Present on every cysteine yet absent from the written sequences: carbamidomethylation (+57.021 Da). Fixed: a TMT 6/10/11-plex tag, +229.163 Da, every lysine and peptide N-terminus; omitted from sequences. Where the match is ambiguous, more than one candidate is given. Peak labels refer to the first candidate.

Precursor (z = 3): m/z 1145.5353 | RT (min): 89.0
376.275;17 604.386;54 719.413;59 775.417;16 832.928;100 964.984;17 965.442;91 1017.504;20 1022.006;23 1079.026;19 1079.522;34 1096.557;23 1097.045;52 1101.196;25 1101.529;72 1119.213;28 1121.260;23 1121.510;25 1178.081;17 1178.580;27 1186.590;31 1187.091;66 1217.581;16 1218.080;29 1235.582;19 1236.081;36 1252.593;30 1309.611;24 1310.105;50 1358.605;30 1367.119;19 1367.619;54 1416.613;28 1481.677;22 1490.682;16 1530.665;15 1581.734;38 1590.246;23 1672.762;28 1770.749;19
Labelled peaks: 376.28 -> y1 +K | 604.39 -> y3 +VE | 719.41 -> y4 +D | 1770.75 -> y12 | 1235.58 -> y16++ | 965.44 -> b6 | 775.42 -> b9++ +NIK | 832.93 -> b10++ +D | 964.98 -> b12++ +TY | 1022.01 -> b13++ +N | 1079.03 -> b14++ +N | 1217.58 -> b16++ +YN | 1358.61 -> b18++ +S[+79.9663]D | 1017.50 -> y7-H3PO4 | 1672.76 -> y12-H3PO4 | 1186.59 -> y16-H3PO4++ | 1309.61 -> b18-H3PO4++ | 1367.12 -> b19-H3PO4++ | 1079.52 -> b14++ isotope | 1187.09 -> y16-H3PO4++ isotope | 1218.08 -> b16++ isotope | 1236.08 -> y16++ isotope | 1310.11 -> b18-H3PO4++ isotope | 1367.62 -> b19-H3PO4++ isotope
Proposed sequence: TFNEEDNIKDTYNNYNS[+79.9663]DDVEK
Certainty: 99%
Precursor mass error: +1.0 ppm
Matched intensity: 65%
Backbone bonds with an ion: 10 of 21
Species: Plasmodium falciparum
Precursor neutral mass: 3433.584 Da
Order taken from the database: T1-D6, N7-K9, T11-Y12, Y15-N16, S17-D18, V20-E21

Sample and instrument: Derived from Plasmodium falciparum 3D7. The sample: strain: 3D7 DiCre PP7-HA:loxP; material: schizonts (saponin-lysed parasite pellet); medium: RPMI 1640 with Albumax II in human erythrocytes; extract: SMOAC phosphopeptide enrichment, basic reversed-phase fractionation; tmt channels: vehicle (DMSO) vs rapamycin-induced PP7 disruption, 5 each; fraction: fraction 4. The digestion used trypsin. For these measurements the instrument was Orbitrap Eclipse and fragmentation was done by CID.